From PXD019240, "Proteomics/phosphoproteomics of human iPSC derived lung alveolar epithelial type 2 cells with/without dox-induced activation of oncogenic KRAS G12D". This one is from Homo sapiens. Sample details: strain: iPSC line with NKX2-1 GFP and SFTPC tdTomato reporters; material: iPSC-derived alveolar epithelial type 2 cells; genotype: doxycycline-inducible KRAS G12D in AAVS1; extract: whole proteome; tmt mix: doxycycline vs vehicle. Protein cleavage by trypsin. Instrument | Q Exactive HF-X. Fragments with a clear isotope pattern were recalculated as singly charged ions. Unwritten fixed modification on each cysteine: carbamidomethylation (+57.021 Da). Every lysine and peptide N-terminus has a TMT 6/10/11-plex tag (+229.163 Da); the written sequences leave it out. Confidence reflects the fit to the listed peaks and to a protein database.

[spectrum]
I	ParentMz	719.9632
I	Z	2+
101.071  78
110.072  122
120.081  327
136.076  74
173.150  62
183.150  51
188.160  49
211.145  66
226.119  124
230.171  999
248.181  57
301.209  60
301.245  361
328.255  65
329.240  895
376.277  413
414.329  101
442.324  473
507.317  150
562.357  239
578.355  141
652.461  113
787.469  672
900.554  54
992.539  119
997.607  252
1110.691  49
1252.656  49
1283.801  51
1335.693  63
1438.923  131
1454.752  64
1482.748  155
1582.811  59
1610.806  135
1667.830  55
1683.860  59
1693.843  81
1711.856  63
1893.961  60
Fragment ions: 376.277 is y1, 562.357 is y2, 787.469 is y4, 900.554 is y5, 997.607 is y6, 1110.691 is y7, 329.240 is b1, 442.324 is b2, 652.461 is b4, 301.245 is a1, 414.329 is a2, 1438.923 is parent, 183.150 is int. IP-CO, 211.145 is int. IP, 226.119 is int. PQ, 101.071 is imm Q, 230.171 is whole tag
Sequences that fit:
1. VIPLPQWK (99%)
Chemical formula: C65[13C]8H117N13[15N]2O14
Precursor mass error: +0.3 ppm
Share of listed intensity explained: 70%
Protein match: SAGA-associated factor 29 (SGF29, Q96ES7)
Location: 210-217
Order taken from the database: P5-Q6